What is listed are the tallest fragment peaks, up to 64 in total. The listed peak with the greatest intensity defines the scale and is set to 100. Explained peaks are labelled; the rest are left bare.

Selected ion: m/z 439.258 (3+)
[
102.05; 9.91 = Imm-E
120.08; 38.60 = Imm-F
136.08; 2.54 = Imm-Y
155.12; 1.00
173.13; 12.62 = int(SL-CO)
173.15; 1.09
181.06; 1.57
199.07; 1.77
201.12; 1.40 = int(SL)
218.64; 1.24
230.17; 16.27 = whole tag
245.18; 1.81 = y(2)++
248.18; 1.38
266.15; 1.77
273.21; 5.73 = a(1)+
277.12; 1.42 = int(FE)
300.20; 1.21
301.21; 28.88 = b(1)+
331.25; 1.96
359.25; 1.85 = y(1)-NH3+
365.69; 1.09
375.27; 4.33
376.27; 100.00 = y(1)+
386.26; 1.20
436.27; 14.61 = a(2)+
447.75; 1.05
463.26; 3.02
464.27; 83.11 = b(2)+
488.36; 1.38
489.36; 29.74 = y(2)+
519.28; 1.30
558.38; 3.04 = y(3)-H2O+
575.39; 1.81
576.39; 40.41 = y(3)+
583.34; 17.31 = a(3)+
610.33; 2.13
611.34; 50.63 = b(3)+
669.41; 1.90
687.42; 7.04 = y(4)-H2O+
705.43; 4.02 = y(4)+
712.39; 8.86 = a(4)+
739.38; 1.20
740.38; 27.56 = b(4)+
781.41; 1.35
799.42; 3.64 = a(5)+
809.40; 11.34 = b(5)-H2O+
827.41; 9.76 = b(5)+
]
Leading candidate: [TMT6plex]-AYFESLK[TMT6plex]
Confidence: very high, 99%
Formula: C57[13C]8H100N10[15N]2O16; Matched intensity: 94%; Bonds covered: 6 of 6; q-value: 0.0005; Species: Chaetomium thermophilum; Observed mass: 1314.752 Da; Stretches of unproven order: none

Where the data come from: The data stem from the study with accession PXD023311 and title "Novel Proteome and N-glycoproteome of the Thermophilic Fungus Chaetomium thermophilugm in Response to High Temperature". Sample species: Thermochaetoides thermophila. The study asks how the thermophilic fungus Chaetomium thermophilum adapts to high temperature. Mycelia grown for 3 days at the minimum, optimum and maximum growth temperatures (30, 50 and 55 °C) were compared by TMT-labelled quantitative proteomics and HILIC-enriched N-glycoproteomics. Sample conditions: strain: CGMCC 3.17990; material: mycelium; medium: CCM medium; time: 3 days growth; temperature: 30, 50 and 55 °C mixed in one TMT set; fraction: 12. Digestion enzyme: trypsin. Tandem mass spectra were obtained on Q Exactive Plus by means of HCD fragmentation.